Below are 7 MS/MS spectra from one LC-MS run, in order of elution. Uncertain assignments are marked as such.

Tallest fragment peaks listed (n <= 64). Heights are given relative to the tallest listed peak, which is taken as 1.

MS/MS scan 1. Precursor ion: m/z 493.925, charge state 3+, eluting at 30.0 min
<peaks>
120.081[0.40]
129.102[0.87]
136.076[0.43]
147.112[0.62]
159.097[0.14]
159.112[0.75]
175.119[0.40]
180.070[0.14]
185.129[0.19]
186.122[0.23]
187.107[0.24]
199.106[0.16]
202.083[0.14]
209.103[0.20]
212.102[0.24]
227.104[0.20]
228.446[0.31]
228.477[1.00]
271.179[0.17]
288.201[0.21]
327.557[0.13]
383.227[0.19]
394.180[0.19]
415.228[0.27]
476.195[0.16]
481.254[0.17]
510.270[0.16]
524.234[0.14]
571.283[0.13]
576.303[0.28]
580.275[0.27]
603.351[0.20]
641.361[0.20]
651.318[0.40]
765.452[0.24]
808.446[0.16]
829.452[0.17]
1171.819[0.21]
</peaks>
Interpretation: SVAHGQAPEM(ox)PLVK
Est. probability: 80%
Close rivals: nothing close
Peak labels:
y1-H2O 129.102
y1 147.112
a2 159.112
b2 187.107
y7-CH4SO^2 383.227
int AHGQ 394.180
y7^2 415.228
y5 603.351
b7 651.318
y7-CH4SO 765.452
y7 829.452

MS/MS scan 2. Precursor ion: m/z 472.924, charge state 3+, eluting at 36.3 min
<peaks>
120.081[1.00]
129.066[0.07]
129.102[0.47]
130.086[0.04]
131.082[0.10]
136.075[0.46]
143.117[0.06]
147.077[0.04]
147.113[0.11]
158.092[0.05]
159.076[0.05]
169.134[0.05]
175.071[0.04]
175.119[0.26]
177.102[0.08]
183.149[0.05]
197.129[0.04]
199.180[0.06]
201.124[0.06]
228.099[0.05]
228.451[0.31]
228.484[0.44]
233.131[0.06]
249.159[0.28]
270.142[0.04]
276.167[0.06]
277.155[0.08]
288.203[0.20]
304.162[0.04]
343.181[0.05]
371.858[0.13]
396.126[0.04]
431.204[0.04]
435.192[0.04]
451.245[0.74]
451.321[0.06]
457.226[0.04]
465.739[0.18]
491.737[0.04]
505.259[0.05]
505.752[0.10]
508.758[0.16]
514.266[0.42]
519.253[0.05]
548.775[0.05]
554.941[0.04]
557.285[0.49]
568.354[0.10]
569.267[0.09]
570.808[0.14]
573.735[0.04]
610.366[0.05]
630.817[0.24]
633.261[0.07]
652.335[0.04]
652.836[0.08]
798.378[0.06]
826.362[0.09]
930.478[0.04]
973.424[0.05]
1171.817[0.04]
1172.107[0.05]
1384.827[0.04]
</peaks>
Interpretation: IYLPPEASSQRR
Est. probability: 90%
Close rivals: nothing close
Share of listed intensity explained: 26%
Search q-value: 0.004
Peak labels:
imm(Y) 136.075
y1-NH3 158.092
y1 175.119
a2 249.159
b2 277.155
y9^3 343.181
y8-NH3^2 457.226
y8^2 465.739
y9-H2O^2 505.259
y9-NH3^2 505.752
y9^2 514.266
y10^2 570.808
y11^2 652.335
y8 930.478

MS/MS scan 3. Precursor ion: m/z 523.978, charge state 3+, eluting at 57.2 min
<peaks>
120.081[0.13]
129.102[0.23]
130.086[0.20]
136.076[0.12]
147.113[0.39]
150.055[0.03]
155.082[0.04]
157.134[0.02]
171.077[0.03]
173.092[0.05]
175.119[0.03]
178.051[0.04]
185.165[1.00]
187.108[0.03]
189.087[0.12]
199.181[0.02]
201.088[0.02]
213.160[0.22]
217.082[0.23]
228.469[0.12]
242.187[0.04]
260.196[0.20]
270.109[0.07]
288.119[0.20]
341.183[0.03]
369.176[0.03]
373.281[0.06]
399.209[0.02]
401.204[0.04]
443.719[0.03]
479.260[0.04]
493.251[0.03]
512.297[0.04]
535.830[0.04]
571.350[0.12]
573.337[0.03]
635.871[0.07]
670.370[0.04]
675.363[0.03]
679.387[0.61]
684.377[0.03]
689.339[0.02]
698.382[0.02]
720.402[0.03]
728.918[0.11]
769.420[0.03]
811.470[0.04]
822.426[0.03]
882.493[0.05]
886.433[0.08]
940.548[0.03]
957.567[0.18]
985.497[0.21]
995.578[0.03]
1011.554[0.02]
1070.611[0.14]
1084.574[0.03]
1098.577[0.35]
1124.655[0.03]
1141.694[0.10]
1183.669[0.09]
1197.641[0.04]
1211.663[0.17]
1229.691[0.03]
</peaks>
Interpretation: not identified

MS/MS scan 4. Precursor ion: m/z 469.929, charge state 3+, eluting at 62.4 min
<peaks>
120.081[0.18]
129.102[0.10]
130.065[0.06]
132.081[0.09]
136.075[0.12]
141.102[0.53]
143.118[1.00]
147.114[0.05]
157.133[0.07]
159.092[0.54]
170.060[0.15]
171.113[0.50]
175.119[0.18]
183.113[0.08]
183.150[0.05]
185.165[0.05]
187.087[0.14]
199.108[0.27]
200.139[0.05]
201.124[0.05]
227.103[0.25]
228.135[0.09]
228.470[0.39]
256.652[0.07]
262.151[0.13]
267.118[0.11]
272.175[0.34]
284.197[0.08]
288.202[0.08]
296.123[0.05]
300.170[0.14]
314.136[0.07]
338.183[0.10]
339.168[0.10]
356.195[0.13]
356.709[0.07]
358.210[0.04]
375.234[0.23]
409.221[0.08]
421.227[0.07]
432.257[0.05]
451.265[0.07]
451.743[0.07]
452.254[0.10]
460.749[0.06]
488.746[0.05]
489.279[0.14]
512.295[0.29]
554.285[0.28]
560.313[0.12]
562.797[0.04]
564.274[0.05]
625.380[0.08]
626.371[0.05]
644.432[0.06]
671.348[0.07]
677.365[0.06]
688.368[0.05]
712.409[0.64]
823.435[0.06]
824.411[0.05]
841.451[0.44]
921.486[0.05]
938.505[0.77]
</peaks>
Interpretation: unassigned

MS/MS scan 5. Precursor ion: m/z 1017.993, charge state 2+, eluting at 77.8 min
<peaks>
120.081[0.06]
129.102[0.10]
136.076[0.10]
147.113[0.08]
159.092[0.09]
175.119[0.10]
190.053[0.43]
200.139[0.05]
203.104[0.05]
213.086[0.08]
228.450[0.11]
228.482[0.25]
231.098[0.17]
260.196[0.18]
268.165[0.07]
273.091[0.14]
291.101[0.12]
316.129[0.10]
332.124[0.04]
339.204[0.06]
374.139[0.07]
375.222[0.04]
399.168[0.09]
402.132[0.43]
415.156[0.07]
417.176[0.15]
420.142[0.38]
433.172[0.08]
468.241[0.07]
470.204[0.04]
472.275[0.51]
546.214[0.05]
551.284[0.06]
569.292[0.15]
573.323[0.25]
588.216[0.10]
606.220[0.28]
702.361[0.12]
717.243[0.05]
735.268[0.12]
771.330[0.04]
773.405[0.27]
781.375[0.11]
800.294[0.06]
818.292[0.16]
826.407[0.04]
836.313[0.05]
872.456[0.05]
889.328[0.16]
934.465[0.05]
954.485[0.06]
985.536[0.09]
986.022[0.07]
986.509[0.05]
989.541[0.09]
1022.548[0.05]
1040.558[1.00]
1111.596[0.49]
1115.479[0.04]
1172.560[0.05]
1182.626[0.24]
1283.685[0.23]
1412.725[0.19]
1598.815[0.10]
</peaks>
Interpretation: unidentified

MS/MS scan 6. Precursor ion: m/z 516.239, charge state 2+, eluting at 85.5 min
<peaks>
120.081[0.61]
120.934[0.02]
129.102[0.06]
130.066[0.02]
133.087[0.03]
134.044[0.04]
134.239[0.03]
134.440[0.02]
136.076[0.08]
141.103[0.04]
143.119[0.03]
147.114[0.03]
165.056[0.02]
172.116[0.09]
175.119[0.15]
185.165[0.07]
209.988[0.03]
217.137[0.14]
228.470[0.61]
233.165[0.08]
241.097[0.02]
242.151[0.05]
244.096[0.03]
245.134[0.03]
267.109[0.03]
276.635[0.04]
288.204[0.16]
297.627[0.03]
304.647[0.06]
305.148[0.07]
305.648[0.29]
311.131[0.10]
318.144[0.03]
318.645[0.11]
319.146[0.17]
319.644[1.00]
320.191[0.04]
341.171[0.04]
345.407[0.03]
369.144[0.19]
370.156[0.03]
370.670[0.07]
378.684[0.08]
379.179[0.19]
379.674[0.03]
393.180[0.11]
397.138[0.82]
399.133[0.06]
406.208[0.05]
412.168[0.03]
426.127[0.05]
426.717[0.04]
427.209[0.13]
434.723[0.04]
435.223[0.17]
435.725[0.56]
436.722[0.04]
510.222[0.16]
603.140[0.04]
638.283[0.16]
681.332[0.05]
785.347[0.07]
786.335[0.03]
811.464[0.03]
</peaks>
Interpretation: none found

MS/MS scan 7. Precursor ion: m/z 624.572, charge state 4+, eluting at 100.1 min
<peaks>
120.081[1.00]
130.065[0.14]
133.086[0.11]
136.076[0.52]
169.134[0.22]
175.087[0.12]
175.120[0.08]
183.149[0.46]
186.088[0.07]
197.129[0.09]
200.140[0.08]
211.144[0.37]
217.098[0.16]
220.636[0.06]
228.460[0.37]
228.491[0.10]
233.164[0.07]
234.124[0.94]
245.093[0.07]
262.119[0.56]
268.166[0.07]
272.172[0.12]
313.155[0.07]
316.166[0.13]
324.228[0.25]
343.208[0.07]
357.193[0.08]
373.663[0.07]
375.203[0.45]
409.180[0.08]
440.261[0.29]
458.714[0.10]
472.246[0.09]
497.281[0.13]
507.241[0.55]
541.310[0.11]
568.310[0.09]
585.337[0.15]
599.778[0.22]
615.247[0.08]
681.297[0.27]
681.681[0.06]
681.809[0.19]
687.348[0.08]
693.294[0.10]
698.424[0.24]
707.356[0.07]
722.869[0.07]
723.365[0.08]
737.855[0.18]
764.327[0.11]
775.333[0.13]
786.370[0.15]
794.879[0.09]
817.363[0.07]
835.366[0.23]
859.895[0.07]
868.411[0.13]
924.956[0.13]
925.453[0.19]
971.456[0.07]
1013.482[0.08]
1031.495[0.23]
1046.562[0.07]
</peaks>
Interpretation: AADRLPNLSSPSAEGPPGPPSGPAPR
Est. probability: 60%
Close rivals: nothing close
Peak labels:
y1 175.120
y4^2 220.636
y2 272.172
y3 343.208
y4 440.261
y5 497.281
y15^2 687.348

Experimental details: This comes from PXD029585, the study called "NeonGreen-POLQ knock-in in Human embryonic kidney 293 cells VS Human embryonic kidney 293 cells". The sample material stems from Homo sapiens. The sample: strain: HEK-293T; material: nuclear extract; extract: mNeonGreen-Trap immunoprecipitation. Digestion was done with trypsin. For these measurements the instrument was Orbitrap Exploris 480 and fragmentation was done by HCD.